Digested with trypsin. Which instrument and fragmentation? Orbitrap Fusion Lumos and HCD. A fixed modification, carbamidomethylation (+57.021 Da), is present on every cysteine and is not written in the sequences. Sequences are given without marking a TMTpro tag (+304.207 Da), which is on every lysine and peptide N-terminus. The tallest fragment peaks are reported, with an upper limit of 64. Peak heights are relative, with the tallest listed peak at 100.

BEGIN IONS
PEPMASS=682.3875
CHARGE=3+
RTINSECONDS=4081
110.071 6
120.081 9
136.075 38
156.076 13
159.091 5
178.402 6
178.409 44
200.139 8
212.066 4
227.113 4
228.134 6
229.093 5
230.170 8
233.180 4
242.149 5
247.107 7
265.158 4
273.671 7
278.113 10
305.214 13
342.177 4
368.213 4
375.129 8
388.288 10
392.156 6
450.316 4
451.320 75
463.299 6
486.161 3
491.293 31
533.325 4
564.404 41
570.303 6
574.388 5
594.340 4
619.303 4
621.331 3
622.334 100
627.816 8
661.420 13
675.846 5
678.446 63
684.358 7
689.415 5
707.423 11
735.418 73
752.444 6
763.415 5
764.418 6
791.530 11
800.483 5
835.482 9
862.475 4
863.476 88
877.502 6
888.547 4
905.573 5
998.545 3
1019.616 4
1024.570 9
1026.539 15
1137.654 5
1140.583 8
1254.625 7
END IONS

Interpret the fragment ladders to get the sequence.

The neutral mass calculated from the precursor m/z 682.3875 and charge 3+ is 2044.141 Da.

With water plus a proton (19.018) as the starting point, the y ladder from the C-terminus reads:
y1 451.320: +432.302 = K(+304.21)
y2 564.404: +113.084 = L/I
y3 678.446: +114.042 = N
y4 791.530: +113.084 = L/I
y5 905.573: +114.043 = N
y6 1019.616: +114.043 = N
Interval from the last y ion to the full peptide (MH+): 1025.53 = a gap (residues unknown)

Series: b; read from: N-terminus; start: a proton (1.007):
b1 491.293: +490.286 = W with the terminal +304.21
b2 622.334: +131.041 = M
b3 735.418: +113.084 = L/I
b4 863.476: +128.058 = Q
b5 1026.539: +163.063 = Y
b6 1140.583: +114.044 = N
b7 1254.625: +114.042 = N

WMIQYNNLNLK matches; calculated mass 2044.142 Da. Telling L from I takes more than these masses.

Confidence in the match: very high
Annotation: 136.075 is Imm-Y, 159.091 is Imm-W, 200.139 is internal NL-CO, 228.134 is internal NL, 229.093 is internal NN, 242.149 is internal IQ, 278.113 is internal YN, 305.214 is tag ion, 342.177 is internal NNL, 392.156 is internal YNN, 451.320 is y1+, 463.299 is a1+, 491.293 is b1+, 564.404 is y2+, 594.340 is a2+, 622.334 is b2+, 661.420 is y3-NH3+, 678.446 is y3+, 707.423 is a3+, 735.418 is b3+, 791.530 is y4+, 835.482 is a4+, 863.476 is b4+, 888.547 is y5-NH3+, 905.573 is y5+, 998.545 is a5+, 1019.616 is y6+, 1026.539 is b5+, 1140.583 is b6+, 1254.625 is b7+